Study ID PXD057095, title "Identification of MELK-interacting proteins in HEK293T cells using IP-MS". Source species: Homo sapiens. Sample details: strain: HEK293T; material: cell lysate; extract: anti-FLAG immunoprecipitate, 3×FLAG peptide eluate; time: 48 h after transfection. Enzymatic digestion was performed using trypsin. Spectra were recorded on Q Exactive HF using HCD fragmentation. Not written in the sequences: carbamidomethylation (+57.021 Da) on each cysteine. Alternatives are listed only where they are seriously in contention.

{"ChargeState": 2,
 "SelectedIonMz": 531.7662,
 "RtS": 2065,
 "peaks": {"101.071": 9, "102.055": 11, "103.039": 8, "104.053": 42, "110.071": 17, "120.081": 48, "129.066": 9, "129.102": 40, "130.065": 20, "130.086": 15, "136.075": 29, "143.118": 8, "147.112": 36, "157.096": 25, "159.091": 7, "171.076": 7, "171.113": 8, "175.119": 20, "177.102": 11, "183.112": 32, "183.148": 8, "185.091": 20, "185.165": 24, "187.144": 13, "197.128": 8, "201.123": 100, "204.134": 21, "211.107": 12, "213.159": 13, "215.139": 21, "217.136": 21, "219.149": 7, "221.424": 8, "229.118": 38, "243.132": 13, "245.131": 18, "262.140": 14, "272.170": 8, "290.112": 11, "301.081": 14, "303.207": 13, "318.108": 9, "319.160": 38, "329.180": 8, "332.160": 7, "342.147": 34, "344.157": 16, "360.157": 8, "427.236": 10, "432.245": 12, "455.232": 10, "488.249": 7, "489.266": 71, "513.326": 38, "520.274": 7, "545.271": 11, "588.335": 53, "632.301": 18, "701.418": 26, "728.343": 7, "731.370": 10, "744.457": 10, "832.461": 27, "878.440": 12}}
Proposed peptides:
1. SPFVSPWDK (very strong, 99%)
Mods: none; Chemical formula: C51H71N11O14; Bond coverage: 7 of 8; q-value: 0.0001; Taxon: Homo sapiens; Neutral mass: 1061.518 Da; Order not shown by the fragments: P6-W7
Fragment assignments: 120.081 is imm(F), 129.102 is y1-H2O, 130.086 is y1-NH3, 147.112 is y1, 157.096 is a2, 159.091 is imm(W), 185.091 is b2, 262.140 is y2, 332.160 is b3, 488.249 is y8++, 545.271 is y4, 632.301 is y5, 731.370 is y6, 878.440 is y7